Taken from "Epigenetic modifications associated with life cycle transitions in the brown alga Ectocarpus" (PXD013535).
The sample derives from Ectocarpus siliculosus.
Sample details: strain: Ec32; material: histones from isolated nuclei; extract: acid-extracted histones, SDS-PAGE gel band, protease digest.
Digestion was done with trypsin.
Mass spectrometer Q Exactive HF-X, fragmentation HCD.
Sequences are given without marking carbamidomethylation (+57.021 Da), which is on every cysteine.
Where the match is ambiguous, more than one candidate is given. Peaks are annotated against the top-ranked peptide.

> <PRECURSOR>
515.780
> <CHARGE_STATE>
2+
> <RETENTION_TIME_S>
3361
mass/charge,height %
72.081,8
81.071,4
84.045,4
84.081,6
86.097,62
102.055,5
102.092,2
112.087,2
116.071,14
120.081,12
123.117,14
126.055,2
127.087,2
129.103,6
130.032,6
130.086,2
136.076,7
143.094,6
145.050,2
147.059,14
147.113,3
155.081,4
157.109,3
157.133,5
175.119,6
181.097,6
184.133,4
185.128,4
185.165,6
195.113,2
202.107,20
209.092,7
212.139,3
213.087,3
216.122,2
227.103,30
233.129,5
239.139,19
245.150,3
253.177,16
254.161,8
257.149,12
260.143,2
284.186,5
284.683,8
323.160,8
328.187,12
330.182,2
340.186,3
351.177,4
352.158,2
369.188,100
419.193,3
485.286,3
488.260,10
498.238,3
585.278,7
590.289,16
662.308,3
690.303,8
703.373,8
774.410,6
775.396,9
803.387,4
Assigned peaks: L/I immonium (86.097), b2-H2O (239.139), y5 (590.289), a1 (116.071), b3 (328.187), b2 (257.149), y6 (703.373), y7 (774.410), y1 (175.119), E immonium (102.055), E-H2O immonium (84.045), y1-H2O (157.109), R-NH3 immonium (112.087)
Proposed peptides:
1. (+42.01)-TIAIGQTER - near certain
PTMs: acetylation on the N-terminus; Molecular formula: C43H75N13O16; Bonds covered: 4 of 8; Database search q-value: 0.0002; Neutral mass: 1029.545 Da; Stretches of unproven order: T1-I2, G5-E8